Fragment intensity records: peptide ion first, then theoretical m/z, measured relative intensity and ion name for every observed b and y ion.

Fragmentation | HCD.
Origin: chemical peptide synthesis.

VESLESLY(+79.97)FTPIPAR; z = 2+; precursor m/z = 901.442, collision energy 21
MZ: 175.119, ab: 60, ion: y1
MZ: 229.118, ab: 70, ion: b2
MZ: 246.156, ab: 20, ion: y2
MZ: 316.150, ab: 90, ion: b3
MZ: 343.209, ab: 999, ion: y3
MZ: 401.235, ab: 30, ion: y7 2+
MZ: 429.234, ab: 110, ion: b4
MZ: 553.346, ab: 969, ion: y5
MZ: 558.277, ab: 300, ion: b5
MZ: 645.309, ab: 100, ion: b6
MZ: 654.393, ab: 450, ion: y6
MZ: 687.329, ab: 70, ion: y11 2+
MZ: 743.871, ab: 110, ion: y12 2+
MZ: 758.393, ab: 150, ion: b7
MZ: 787.387, ab: 340, ion: y13 2+
MZ: 801.462, ab: 410, ion: y7
MZ: 851.908, ab: 70, ion: y14 2+
MZ: 1001.423, ab: 230, ion: b8
MZ: 1044.491, ab: 689, ion: y8
MZ: 1148.491, ab: 240, ion: b9
MZ: 1157.575, ab: 250, ion: y9
MZ: 1244.608, ab: 799, ion: y10
MZ: 1249.539, ab: 410, ion: b10
MZ: 1373.650, ab: 260, ion: y11
MZ: 1459.676, ab: 400, ion: b12
MZ: 1573.766, ab: 50, ion: y13

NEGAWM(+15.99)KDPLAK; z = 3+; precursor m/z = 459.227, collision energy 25
MZ: 147.113, ab: 90, ion: y1
MZ: 214.647, ab: 70, ion: y4 2+
MZ: 218.150, ab: 110, ion: y2
MZ: 244.093, ab: 190, ion: b2
MZ: 331.234, ab: 30, ion: y3
MZ: 336.208, ab: 30, ion: y6 2+
MZ: 409.726, ab: 100, ion: y7 2+
MZ: 428.287, ab: 639, ion: y4
MZ: 474.698, ab: 10, ion: b8 2+
MZ: 502.765, ab: 240, ion: y8 2+
MZ: 538.284, ab: 130, ion: y9 2+
MZ: 543.314, ab: 90, ion: y5
MZ: 566.795, ab: 999, ion: y10 2+
MZ: 631.316, ab: 220, ion: y11 2+
MZ: 671.409, ab: 70, ion: y6
MZ: 818.444, ab: 40, ion: y7

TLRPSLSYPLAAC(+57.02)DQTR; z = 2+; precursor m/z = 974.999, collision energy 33
MZ: 175.119, ab: 290, ion: y1
MZ: 215.139, ab: 110, ion: b2
MZ: 276.167, ab: 40, ion: y2
MZ: 371.240, ab: 769, ion: b3
MZ: 404.225, ab: 999, ion: y3
MZ: 508.282, ab: 20, ion: b9 2+
MZ: 519.252, ab: 30, ion: y4
MZ: 668.409, ab: 30, ion: b6
MZ: 679.283, ab: 30, ion: y5
MZ: 750.320, ab: 80, ion: y6
MZ: 755.441, ab: 80, ion: b7
MZ: 789.883, ab: 110, ion: y14 2+
MZ: 821.357, ab: 80, ion: y7
MZ: 867.933, ab: 20, ion: y15 2+
MZ: 918.504, ab: 250, ion: b8
MZ: 924.475, ab: 30, ion: y16 2+
MZ: 1031.494, ab: 500, ion: y9
MZ: 1128.641, ab: 100, ion: b10
MZ: 1194.557, ab: 130, ion: y10
MZ: 1199.678, ab: 130, ion: b11
MZ: 1270.715, ab: 110, ion: b12
MZ: 1281.589, ab: 210, ion: y11
MZ: 1394.673, ab: 80, ion: y12
MZ: 1430.746, ab: 30, ion: b13
MZ: 1481.705, ab: 40, ion: y13
MZ: 1545.773, ab: 400, ion: b14
MZ: 1578.758, ab: 509, ion: y14

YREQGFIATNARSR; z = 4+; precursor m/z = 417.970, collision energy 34
MZ: 175.119, ab: 60, ion: y1
MZ: 245.148, ab: 10, ion: y4 2+
MZ: 262.151, ab: 30, ion: y2
MZ: 302.170, ab: 30, ion: y5 2+
MZ: 317.651, ab: 10, ion: b5 2+
MZ: 320.172, ab: 40, ion: b2
MZ: 352.694, ab: 160, ion: y6 2+
MZ: 388.212, ab: 999, ion: y7 2+
MZ: 418.252, ab: 20, ion: y3
MZ: 444.754, ab: 629, ion: y8 2+
MZ: 449.214, ab: 40, ion: b3
MZ: 502.603, ab: 30, ion: y13 3+
MZ: 518.288, ab: 70, ion: y9 2+
MZ: 546.799, ab: 70, ion: y10 2+
MZ: 577.273, ab: 30, ion: b4
MZ: 603.332, ab: 10, ion: y5
MZ: 634.294, ab: 170, ion: b5
MZ: 704.380, ab: 10, ion: y6
MZ: 775.417, ab: 20, ion: y7
MZ: 781.363, ab: 70, ion: b6

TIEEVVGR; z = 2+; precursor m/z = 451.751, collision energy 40
MZ: 175.119, ab: 250, ion: y1
MZ: 215.139, ab: 210, ion: b2
MZ: 232.140, ab: 180, ion: y2
MZ: 331.209, ab: 210, ion: y3
MZ: 344.182, ab: 20, ion: b3
MZ: 430.277, ab: 320, ion: y4
MZ: 559.320, ab: 340, ion: y5
MZ: 671.361, ab: 60, ion: b6
MZ: 688.362, ab: 999, ion: y6
MZ: 801.446, ab: 30, ion: y7

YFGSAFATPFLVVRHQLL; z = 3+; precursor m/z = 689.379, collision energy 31
MZ: 132.102, ab: 40, ion: y1
MZ: 311.139, ab: 599, ion: b2
MZ: 368.160, ab: 160, ion: b3
MZ: 373.245, ab: 50, ion: y3
MZ: 510.303, ab: 70, ion: y4
MZ: 611.377, ab: 719, ion: y10 2+
MZ: 661.901, ab: 350, ion: y11 2+
MZ: 666.405, ab: 210, ion: y5
MZ: 697.419, ab: 210, ion: y12 2+
MZ: 765.473, ab: 240, ion: y6
MZ: 770.954, ab: 280, ion: y13 2+
MZ: 806.472, ab: 130, ion: y14 2+
MZ: 849.988, ab: 170, ion: y15 2+
MZ: 864.541, ab: 300, ion: y7
MZ: 878.499, ab: 779, ion: y16 2+
MZ: 952.033, ab: 140, ion: y17 2+
MZ: 977.625, ab: 190, ion: y8
MZ: 1124.694, ab: 80, ion: y9
MZ: 1221.747, ab: 999, ion: y10
MZ: 1393.831, ab: 70, ion: y12

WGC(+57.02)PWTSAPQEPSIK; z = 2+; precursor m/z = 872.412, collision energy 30
MZ: 147.113, ab: 90, ion: y1
MZ: 244.108, ab: 170, ion: b2
MZ: 404.139, ab: 819, ion: b3
MZ: 444.282, ab: 669, ion: y4
MZ: 501.191, ab: 30, ion: b4
MZ: 573.324, ab: 80, ion: y5
MZ: 622.320, ab: 30, ion: y11 2+
MZ: 670.846, ab: 330, ion: y12 2+
MZ: 687.271, ab: 30, ion: b5
MZ: 750.861, ab: 300, ion: y13 2+
MZ: 788.318, ab: 30, ion: b6
MZ: 798.436, ab: 969, ion: y7
MZ: 869.473, ab: 310, ion: y8
MZ: 946.388, ab: 100, ion: b8
MZ: 956.505, ab: 500, ion: y9
MZ: 1057.552, ab: 519, ion: y10
MZ: 1243.632, ab: 140, ion: y11
MZ: 1300.542, ab: 20, ion: b11
MZ: 1340.684, ab: 999, ion: y12
MZ: 1557.737, ab: 60, ion: y14

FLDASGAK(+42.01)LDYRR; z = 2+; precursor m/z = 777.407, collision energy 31
MZ: 175.119, ab: 130, ion: y1
MZ: 261.160, ab: 90, ion: b2
MZ: 376.187, ab: 130, ion: b3
MZ: 494.283, ab: 330, ion: y3
MZ: 510.783, ab: 70, ion: y8 2+
MZ: 554.299, ab: 70, ion: y9 2+
MZ: 589.817, ab: 999, ion: y10 2+
MZ: 609.310, ab: 30, ion: y4
MZ: 647.331, ab: 120, ion: y11 2+
MZ: 662.314, ab: 20, ion: b7
MZ: 703.873, ab: 100, ion: y12 2+
MZ: 722.394, ab: 20, ion: y5
MZ: 1020.559, ab: 20, ion: y8
MZ: 1060.531, ab: 60, ion: b10
MZ: 1107.591, ab: 20, ion: y9
MZ: 1293.655, ab: 30, ion: y11
MZ: 1379.695, ab: 70, ion: b12

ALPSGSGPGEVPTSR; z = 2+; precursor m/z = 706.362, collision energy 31
MZ: 175.119, ab: 20, ion: y1
MZ: 185.128, ab: 40, ion: b2
MZ: 421.722, ab: 30, ion: y8 2+
MZ: 450.233, ab: 20, ion: y9 2+
MZ: 460.251, ab: 250, ion: y4
MZ: 513.267, ab: 20, ion: b6
MZ: 522.259, ab: 20, ion: y11 2+
MZ: 559.320, ab: 110, ion: y5
MZ: 565.775, ab: 20, ion: y12 2+
MZ: 614.302, ab: 999, ion: y13 2+
MZ: 670.844, ab: 30, ion: y14 2+
MZ: 688.362, ab: 20, ion: y6
MZ: 745.384, ab: 30, ion: y7
MZ: 842.437, ab: 230, ion: y8
MZ: 899.458, ab: 170, ion: y9
MZ: 986.490, ab: 90, ion: y10
MZ: 1043.512, ab: 170, ion: y11
MZ: 1130.544, ab: 160, ion: y12
MZ: 1227.596, ab: 140, ion: y13

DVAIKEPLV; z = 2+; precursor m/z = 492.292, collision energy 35
MZ: 118.086, ab: 370, ion: y1
MZ: 215.103, ab: 999, ion: b2
MZ: 231.170, ab: 240, ion: y2
MZ: 286.140, ab: 629, ion: b3
MZ: 328.223, ab: 809, ion: y3
MZ: 377.211, ab: 20, ion: b7 2+
MZ: 399.224, ab: 220, ion: b4
MZ: 457.266, ab: 160, ion: y4
MZ: 527.319, ab: 40, ion: b5
MZ: 585.361, ab: 370, ion: y5
MZ: 656.361, ab: 330, ion: b6
MZ: 698.445, ab: 170, ion: y6
MZ: 753.414, ab: 230, ion: b7
MZ: 769.482, ab: 340, ion: y7
MZ: 866.498, ab: 60, ion: b8